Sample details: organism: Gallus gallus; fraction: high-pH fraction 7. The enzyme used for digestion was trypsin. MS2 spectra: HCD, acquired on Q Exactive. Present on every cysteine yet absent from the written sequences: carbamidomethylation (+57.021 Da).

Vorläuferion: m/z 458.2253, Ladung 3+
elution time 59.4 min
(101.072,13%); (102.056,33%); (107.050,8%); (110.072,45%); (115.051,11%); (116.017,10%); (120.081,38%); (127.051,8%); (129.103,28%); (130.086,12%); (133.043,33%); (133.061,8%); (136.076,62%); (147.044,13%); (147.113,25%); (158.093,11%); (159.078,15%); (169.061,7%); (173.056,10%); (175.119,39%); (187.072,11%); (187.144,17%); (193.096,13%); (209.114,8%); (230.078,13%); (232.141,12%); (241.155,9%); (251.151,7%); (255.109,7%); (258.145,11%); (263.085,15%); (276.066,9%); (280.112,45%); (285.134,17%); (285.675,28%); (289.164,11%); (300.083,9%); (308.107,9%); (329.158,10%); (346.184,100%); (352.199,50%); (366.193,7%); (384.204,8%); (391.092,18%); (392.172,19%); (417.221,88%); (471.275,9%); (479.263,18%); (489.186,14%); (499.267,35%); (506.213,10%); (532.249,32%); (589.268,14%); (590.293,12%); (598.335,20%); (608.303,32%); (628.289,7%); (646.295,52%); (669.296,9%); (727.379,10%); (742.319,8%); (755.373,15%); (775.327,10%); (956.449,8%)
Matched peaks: 175.119 is y1 +R, 289.164 is y2 +N, 346.184 is y3 +G, 417.221 is y4 +A, 209.114 is y4++, 532.249 is y5 +D, 589.268 is y6 +G, 646.295 is y7 +G, 775.327 is y8 +E, 352.199 is b3 +TIH, 499.267 is b4 +F, 598.335 is b5 +V, 727.379 is b6 +E, 956.449 is b9 +GGD, 158.093 is y1-NH3, 329.158 is y3-NH3, 187.144 is a2, 471.275 is a4, 115.051 is GG internal, 159.078 is EG-CO internal, 169.061 is EG-H2O internal, 173.056 is GD internal, 187.072 is EG internal, 230.078 is GGD internal, 251.151 is IH internal, 285.134 is HF internal, 384.204 is HFV internal, 102.056 is imm E, 110.072 is imm H, 120.081 is imm F
Potential peptides: {"TIHFVEGGDAGNR": "99%"}
Molecular formula: C58H89N19O20
Calculated mass: 1371.6531 Da
Intensity explained: 57%
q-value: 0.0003
Protein match: Large ribosomal subunit protein uL30 (RPL7, Q5ZJ56)
Location: 222-234
Taxon: Gallus gallus
Observed mass: 1371.654 Da